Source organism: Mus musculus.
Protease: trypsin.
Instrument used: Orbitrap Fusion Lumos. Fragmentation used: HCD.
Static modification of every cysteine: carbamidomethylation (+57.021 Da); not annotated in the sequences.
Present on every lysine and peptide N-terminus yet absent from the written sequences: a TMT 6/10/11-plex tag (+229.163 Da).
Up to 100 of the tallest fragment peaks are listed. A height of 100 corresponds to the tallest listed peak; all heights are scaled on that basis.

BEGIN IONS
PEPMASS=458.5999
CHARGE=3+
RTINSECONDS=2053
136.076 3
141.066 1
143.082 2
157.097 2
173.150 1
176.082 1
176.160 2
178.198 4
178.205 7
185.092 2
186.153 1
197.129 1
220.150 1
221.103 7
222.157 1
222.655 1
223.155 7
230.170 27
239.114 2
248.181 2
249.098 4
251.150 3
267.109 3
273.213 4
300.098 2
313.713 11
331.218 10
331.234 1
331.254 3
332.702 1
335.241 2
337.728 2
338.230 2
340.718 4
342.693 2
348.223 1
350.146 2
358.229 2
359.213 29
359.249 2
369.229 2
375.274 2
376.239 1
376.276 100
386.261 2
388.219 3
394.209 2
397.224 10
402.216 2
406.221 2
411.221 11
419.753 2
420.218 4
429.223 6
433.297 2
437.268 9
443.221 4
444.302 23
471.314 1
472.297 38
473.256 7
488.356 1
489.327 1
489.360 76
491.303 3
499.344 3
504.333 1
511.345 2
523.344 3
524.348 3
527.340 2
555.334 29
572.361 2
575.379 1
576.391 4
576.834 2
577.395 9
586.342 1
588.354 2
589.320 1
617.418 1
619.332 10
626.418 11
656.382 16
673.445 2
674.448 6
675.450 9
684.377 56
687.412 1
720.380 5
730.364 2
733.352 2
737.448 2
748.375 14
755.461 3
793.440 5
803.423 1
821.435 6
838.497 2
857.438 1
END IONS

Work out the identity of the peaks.
- y1 +K, 376.28
- y2 +I, 489.36
- y3 +H, 626.42
- y3(2+), 313.71
- y4 +E, 755.46
- b1 +E, 359.21
- b2 +I, 472.30
- b3 +M(ox), 619.33
- b4 +E, 748.38
- b5(2+) +H, 443.22
- y1-17, 359.25
- y4-18, 737.45
- y4-18(2+), 369.23
- y5-64, 838.50
- b3-64, 555.33
- b4-64, 684.38
- b4-18, 730.36
- b5-64, 821.44
- a1, 331.22
- a2, 444.30
- a4, 720.38
- precursor-64(3+), 437.27
- HI-28 internal, 223.16
- EH-28 internal, 239.11
- EH-18 internal, 249.10
- HI internal, 251.15
- EH internal, 267.11
- cleaved tag, 230.17

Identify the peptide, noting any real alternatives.
EIM(ox)EHIK (probable) / ELM(ox)EHLK (outside chance)
I/L variants: identical fragment masses.

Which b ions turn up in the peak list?
b1, b2, b3, b4 and b5.

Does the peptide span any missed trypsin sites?
No, none.